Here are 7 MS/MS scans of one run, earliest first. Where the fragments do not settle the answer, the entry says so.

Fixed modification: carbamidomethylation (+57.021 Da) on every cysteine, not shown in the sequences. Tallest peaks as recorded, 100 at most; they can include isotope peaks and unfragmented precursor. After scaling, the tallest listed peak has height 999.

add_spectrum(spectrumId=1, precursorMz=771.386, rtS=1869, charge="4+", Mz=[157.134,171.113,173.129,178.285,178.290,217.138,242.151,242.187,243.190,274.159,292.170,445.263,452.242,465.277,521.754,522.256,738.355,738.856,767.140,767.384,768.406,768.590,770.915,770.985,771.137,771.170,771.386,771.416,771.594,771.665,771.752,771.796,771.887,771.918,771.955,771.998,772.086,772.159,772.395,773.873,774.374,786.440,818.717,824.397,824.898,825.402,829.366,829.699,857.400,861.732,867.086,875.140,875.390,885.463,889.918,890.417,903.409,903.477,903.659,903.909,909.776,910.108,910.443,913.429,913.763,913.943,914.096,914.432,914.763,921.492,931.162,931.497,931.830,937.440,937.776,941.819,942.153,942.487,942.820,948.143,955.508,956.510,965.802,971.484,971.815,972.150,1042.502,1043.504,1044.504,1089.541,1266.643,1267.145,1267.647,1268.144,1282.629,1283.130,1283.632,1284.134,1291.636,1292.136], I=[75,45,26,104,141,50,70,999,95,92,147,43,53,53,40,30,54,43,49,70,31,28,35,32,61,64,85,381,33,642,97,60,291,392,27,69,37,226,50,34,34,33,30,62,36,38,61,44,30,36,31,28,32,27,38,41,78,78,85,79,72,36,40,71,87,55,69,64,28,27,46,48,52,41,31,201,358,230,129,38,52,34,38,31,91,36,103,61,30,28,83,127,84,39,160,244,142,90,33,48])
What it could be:
* VAAIQN(+0.98)GKPIFYMTASFQAPEAGFEHQK picked at isotope +1 (confidence 0.85)
Modifications: deamidation on N6
Share of listed intensity explained: 12%
Backbone bonds with an ion: 9 of 27
Source protein: Acyl-CoA thioesterase 2 (tesB, P0AGG3)
Peak identities:
1042.502  y9
771.386  p++++ M+1
909.776  y24+++
242.151  b3
824.397  y15++
771.137  p++++
1043.504  y9 M+1
738.355  y13++
171.113  b2
738.856  y13++ M+1
890.417  y16++ M+1
521.754  y9++
910.443  y24+++ M+2
825.402  y15++ M+2
889.918  y16++
910.108  y24+++ M+1
824.898  y15++ M+1
774.374  y14++ M+1
773.873  y14++
768.406  b14++
867.086  y23+++
522.256  y9++ M+1
1044.504  y9 M+2

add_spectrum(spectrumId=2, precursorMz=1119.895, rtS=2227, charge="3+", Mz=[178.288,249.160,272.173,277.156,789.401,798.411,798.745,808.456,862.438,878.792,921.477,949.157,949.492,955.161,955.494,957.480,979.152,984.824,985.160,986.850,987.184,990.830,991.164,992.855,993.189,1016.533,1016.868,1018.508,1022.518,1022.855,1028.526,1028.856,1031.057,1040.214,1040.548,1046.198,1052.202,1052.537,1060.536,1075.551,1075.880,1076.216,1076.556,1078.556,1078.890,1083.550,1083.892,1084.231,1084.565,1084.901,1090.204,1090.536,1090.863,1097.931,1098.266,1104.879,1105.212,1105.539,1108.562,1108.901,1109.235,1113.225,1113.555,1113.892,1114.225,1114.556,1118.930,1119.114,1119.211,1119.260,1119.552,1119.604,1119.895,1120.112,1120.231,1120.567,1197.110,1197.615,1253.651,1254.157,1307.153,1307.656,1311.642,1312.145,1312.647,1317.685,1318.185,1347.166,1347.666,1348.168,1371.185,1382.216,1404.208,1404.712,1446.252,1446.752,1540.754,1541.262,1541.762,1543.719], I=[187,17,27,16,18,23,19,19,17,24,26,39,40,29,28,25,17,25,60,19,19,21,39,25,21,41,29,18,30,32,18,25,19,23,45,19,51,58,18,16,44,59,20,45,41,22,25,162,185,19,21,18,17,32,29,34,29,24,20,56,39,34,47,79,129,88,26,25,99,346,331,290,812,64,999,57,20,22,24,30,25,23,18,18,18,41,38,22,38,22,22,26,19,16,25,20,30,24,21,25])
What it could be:
* YIASDIAQQM(+15.99)ALSQIEPEKTESPFASLSER picked at isotope +2 (confidence 0.80)
Peak identities:
1114.225  p-H2O+++ M+3
1113.892  p-H2O+++ M+2
1113.555  p-H2O+++ M+1
1347.666  y24++ M+1
1113.225  p-H2O+++
1348.168  y24++ M+2
1347.166  y24++
1108.562  b20-H2O++
1312.145  y23++ M+1
1312.647  y23++ M+2
789.401  y14++
1311.642  y23++
862.438  b8
249.160  a2
277.156  b2

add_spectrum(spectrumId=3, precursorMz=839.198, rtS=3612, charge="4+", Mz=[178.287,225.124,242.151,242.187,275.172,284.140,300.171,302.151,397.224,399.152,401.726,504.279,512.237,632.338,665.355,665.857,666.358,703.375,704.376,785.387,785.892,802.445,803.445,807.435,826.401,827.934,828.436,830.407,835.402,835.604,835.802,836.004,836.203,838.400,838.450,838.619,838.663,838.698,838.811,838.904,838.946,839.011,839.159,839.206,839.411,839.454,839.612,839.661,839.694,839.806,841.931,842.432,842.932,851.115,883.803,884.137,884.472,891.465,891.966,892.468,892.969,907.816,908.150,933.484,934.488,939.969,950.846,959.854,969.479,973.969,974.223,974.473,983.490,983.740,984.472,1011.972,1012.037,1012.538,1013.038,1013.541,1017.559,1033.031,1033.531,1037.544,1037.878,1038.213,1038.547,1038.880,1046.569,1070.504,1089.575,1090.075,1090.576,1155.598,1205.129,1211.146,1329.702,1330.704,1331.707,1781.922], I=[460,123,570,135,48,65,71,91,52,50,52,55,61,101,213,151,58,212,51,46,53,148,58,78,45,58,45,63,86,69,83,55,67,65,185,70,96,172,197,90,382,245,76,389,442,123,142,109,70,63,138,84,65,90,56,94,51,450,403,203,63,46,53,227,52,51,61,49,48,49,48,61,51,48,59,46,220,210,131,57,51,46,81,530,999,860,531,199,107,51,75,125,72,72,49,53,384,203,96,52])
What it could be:
* LQPGDEIIVSVAEHHANLVPWLMVAQQTGAK picked at isotope +2 (confidence 0.90)
Modifications: none
Share of listed intensity explained: 52%
Backbone bonds with an ion: 9 of 30
Source protein: Cysteine desulfurase CsdA (csdA, Q46925)
Peak identities:
1037.878  y29+++ M+1
1038.213  y29+++ M+2
242.151  b2
1038.547  y29+++ M+3
1037.544  y29+++
1329.702  y12
838.946  p++++ M+1
933.484  y9
1012.037  b19++
665.355  y12++
703.375  y7
1012.538  b19++ M+1
1330.704  y12 M+1
838.698  p++++
665.857  y12++ M+1
802.445  y8
1013.038  b19++ M+2
225.124  b2-NH3
1046.569  y10
632.338  y6
1331.707  y12 M+2
884.137  b24+++ M+1
300.171  int WL
284.140  int PW
512.237  int PGDEI
666.358  y12++ M+2
803.445  y8 M+1
1013.541  b19++ M+3
883.803  b24+++
504.279  y5
934.488  y9 M+1
401.726  y8++
397.224  int PWL
704.376  y7 M+1
884.472  b24+++ M+2
399.152  int PGDE
275.172  y3

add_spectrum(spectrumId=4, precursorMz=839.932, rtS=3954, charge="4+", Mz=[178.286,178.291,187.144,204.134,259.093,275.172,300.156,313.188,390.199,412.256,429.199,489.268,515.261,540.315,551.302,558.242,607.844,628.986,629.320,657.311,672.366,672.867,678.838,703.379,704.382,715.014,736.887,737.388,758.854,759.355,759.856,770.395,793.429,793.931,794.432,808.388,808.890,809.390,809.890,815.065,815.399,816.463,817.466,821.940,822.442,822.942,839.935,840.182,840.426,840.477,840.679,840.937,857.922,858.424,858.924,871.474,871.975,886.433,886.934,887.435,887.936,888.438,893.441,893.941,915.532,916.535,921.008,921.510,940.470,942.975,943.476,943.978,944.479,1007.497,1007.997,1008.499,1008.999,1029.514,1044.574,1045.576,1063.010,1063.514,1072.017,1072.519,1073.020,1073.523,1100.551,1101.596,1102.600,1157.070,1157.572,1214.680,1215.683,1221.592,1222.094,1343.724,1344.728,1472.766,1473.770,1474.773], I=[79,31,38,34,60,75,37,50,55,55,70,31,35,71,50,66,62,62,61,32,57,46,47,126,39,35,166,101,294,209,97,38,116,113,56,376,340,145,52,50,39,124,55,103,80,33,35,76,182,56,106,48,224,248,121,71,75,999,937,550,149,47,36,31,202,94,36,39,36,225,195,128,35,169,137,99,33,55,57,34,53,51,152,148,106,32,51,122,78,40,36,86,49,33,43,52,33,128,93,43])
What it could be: unidentified

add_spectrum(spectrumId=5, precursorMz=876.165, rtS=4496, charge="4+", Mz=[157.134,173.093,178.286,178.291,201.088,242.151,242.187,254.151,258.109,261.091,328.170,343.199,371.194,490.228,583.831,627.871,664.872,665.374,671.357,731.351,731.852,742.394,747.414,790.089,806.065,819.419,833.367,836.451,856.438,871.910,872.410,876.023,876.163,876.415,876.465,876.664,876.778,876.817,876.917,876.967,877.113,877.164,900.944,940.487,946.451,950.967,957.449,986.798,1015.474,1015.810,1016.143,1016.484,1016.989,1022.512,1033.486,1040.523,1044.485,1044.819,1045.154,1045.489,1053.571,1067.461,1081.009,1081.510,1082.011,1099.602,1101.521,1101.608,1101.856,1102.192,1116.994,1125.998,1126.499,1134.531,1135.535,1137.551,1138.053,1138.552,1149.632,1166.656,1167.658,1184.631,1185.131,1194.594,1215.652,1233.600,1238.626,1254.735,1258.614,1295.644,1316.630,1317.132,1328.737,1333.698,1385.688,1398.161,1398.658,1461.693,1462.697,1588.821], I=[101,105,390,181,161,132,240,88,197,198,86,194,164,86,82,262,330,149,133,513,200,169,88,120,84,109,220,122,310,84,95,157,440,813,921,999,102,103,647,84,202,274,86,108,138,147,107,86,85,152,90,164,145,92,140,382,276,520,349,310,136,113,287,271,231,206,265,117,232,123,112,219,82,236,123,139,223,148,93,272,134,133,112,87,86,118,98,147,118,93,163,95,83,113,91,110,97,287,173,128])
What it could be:
* AEGISSYYDELIEMTSYWHLLGEGTHTVN(+0.98)GK (confidence 0.45)
Peak identities:
876.664  p++++ M+2
876.415  p++++ M+1
876.917  p++++ M+3
1044.819  y27+++ M+1
876.163  p++++
1045.154  y27+++ M+2
1045.489  y27+++ M+3
1081.009  y19++
1044.485  y27+++
1081.510  y19++ M+1
1082.011  y19++ M+2
1138.053  y20++ M+1
258.109  b3
343.199  a4
371.194  b4
1016.484  y26+++ M+3
201.088  b2
1015.810  y26+++ M+1
1138.552  y20++ M+2
950.967  y17++
1137.551  y20++
1258.614  y22++
173.093  a2
1016.143  y26+++ M+2
1015.474  y26+++
871.910  p-NH3++++

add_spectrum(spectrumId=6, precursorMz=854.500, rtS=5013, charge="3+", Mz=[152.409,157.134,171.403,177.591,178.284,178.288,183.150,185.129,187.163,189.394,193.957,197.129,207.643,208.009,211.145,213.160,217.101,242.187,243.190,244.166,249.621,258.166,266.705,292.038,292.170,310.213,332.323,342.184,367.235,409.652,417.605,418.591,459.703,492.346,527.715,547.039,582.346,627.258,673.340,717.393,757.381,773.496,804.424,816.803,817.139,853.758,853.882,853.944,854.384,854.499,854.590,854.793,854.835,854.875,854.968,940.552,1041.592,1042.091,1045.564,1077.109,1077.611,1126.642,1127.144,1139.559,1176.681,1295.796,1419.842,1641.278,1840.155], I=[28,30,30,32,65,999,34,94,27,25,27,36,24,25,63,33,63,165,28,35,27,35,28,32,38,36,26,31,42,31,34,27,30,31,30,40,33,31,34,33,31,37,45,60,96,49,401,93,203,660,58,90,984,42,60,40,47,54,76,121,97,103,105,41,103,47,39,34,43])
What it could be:
* LPVVATLNELSEEALIQILKE(+14.02)PK (confidence 0.20)
* LPVVATLNELSEE(+14.02)ALIQILKEPK (confidence 0.10)
Peak identities for the first candidate:
854.835  p+++ M+1
854.499  p+++
1077.109  y19++
1127.144  y20++ M+1
1126.642  y20++
1077.611  y19++ M+1
817.139  y22+++ M+1
211.145  b2
816.803  y22+++
1042.091  y18++ M+1
1041.592  y18++
1295.796  y11
310.213  b3
258.166  y4++
244.166  y2
183.150  a2

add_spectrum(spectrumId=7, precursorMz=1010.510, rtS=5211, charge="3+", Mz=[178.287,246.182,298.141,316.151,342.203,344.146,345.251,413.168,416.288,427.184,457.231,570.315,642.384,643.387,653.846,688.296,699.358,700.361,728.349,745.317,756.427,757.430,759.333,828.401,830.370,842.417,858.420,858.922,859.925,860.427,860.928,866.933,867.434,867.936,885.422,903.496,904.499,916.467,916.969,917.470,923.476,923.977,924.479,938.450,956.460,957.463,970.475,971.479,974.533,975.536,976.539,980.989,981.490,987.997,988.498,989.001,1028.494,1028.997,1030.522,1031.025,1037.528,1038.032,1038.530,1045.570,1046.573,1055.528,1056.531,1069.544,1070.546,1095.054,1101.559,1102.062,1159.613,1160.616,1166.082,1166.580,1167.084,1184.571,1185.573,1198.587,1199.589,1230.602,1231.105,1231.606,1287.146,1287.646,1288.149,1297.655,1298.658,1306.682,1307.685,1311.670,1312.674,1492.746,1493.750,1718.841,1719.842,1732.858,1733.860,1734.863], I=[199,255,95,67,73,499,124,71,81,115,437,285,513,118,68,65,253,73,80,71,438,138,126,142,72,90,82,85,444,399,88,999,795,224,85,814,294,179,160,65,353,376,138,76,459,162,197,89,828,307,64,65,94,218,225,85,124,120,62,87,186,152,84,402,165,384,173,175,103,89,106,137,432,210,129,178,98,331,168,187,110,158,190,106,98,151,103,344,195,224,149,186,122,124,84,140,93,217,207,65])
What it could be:
* DDLLLEEGAVELPE(+14.02)GEFNAAFNPEAVVK (confidence 0.80)
* DDLLLEEGAVE(+14.02)LPEGEFNAAFNPEAVVK (confidence 0.05)
Source protein: 3-mercaptopyruvate sulfurtransferase (sseA, P58388)
Peak identities for the first candidate:
866.933  y16++
974.533  y9
903.496  y8
867.434  y16++ M+1
642.384  y6
344.146  b3
956.460  b9
756.427  y7
457.231  b4
1159.613  y11
1045.570  y10
1055.528  b10
923.977  y17++ M+1
923.476  y17++
1297.655  b12
1184.571  b11
975.536  y9 M+1
904.499  y8 M+1
570.315  b5
246.182  y2
699.358  b6
988.498  y18++ M+1
1306.682  y12
867.936  y16++ M+2
987.997  y18++
1732.858  y16
1160.616  y11 M+1
1733.860  y16 M+1
1298.658  b12 M+1
1231.105  y23++ M+1
1037.528  y19++
1166.580  y22++ M+1
1056.531  b10 M+1
1185.573  b11 M+1
1046.573  y10 M+1
957.463  b9 M+1
1230.602  y23++
1038.032  y19++ M+1
1287.646  y24++ M+1
1307.685  y12 M+1
828.401  b7
757.430  y7 M+1
924.479  y17++ M+2
1102.062  y21++ M+1
1166.082  y22++
1492.746  y14
345.251  y3
643.387  y6 M+1
427.184  int PE(+14.02)GE
1231.606  y23++ M+2
1101.559  y21++
1288.149  y24++ M+2
1287.146  y24++
1167.084  y22++ M+2
298.141  int PE(+14.02)G
885.422  b8
858.922  y16-NH3++ M+1
989.001  y18++ M+2
1493.750  y14 M+1
1038.530  y19++ M+2
858.420  y16-NH3++
416.288  y4
938.450  b9-H2O
342.203  int DLL
700.361  b6 M+1
653.846  y12++
316.151  a3
1734.863  y16 M+2
688.296  int PE(+14.02)GEFN
976.539  y9 M+2

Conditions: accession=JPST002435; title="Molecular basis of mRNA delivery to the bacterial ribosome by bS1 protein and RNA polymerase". Organism(s): Escherichia coli. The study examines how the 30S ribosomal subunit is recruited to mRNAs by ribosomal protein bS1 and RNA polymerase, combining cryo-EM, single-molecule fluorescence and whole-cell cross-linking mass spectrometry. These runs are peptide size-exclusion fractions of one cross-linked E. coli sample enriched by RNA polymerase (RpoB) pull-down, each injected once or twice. Whole-cell cross-linking of E. coli, RpoB pull-down, digestion, peptide size-exclusion chromatography fractionation; LC-MS/MS on Orbitrap Fusion Lumos. The proteins had been digested by trypsin. Spectra were acquired by HCD fragmentation; the instrument was Orbitrap Fusion Lumos.